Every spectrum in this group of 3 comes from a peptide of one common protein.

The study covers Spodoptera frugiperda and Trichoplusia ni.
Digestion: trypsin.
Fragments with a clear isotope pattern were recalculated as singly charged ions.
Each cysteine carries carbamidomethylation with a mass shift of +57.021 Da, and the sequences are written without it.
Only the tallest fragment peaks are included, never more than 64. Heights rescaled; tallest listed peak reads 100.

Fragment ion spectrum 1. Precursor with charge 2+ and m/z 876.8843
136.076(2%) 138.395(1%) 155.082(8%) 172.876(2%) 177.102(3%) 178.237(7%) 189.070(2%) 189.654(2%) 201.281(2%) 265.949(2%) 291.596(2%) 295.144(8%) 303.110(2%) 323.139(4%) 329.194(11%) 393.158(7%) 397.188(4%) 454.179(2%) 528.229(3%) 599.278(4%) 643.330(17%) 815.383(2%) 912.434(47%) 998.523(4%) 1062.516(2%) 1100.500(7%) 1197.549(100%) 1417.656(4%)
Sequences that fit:
  GFMGYPGMPGDAGWPGR (confidence 99%)
Interpreted peaks: 329.194: y3, 643.330: y6, 815.383: y8, 912.434: y9, 1100.500: y11, 1197.549: y12, 599.278: y12 2+, 393.158: b4, 177.102: a2, 155.082: PG internal, 189.070: MG internal, 136.076: Imm-Y

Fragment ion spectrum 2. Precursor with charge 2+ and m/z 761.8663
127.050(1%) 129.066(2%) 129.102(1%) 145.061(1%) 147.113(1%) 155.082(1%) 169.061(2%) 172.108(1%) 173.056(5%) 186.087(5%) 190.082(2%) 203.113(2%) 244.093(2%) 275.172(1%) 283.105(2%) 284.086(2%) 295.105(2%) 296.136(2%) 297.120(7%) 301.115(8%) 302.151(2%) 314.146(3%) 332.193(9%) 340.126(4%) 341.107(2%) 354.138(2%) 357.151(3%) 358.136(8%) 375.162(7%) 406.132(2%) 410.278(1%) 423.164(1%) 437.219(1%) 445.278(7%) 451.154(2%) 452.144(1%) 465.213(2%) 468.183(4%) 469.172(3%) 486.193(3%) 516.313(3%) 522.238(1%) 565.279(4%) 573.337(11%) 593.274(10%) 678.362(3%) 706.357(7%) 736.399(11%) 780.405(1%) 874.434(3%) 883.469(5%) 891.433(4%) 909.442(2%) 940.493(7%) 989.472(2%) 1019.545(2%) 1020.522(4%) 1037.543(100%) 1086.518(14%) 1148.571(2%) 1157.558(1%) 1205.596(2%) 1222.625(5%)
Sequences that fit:
  GDQGQPGFYGAIGQK (confidence 99%)
Interpreted peaks: 147.113: y1, 275.172: y2, 332.193: y3, 445.278: y4, 516.313: y5, 573.337: y6, 736.399: y7, 883.469: y8, 940.493: y9, 1037.543: y10, 1222.625: y12, 173.056: b2, 301.115: b3, 358.136: b4, 486.193: b5, 129.102: y1-H2O, 1020.522: y10-NH3, 1148.571: y11-NH3, 1205.596: y12-NH3, 283.105: b3-H2O, 284.086: b3-NH3, 340.126: b4-H2O, 341.107: b4-NH3, 468.183: b5-H2O, 469.172: b5-NH3, 145.061: a2, 129.066: GA internal, 155.082: PG internal, 186.087: QG internal, 244.093: DQ internal, 302.151: PGF internal, 314.146: QGQ internal, 465.213: PGFY internal, 522.238: PGFYG internal, 593.274: PGFYGA internal

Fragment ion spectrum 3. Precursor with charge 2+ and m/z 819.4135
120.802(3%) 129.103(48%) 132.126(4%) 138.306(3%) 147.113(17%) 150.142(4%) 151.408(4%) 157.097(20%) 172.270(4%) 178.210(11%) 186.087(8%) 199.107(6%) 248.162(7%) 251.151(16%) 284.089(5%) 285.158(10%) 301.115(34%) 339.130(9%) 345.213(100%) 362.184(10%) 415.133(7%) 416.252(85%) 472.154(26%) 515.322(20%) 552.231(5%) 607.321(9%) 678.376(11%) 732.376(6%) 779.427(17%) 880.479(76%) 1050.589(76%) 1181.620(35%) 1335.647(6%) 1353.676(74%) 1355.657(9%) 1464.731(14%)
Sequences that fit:
  GVQGDMGLTTYVAPTK (confidence 99%)
Interpreted peaks: 147.113: y1, 248.162: y2, 345.213: y3, 416.252: y4, 515.322: y5, 678.376: y6, 779.427: y7, 880.479: y8, 1050.589: y10, 1181.620: y11, 1353.676: y13, 157.097: b2, 285.158: b3, 1335.647: y13-H2O, 1464.731: y14-NH3, 732.376: y14-H2O 2+, 129.103: a2, 186.087: QG internal, 199.107: PT internal, 301.115: QGD internal

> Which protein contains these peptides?
Collagen alpha-1(IV) chain (LOC113501211, A0A7E5WD26, Trichoplusia ni).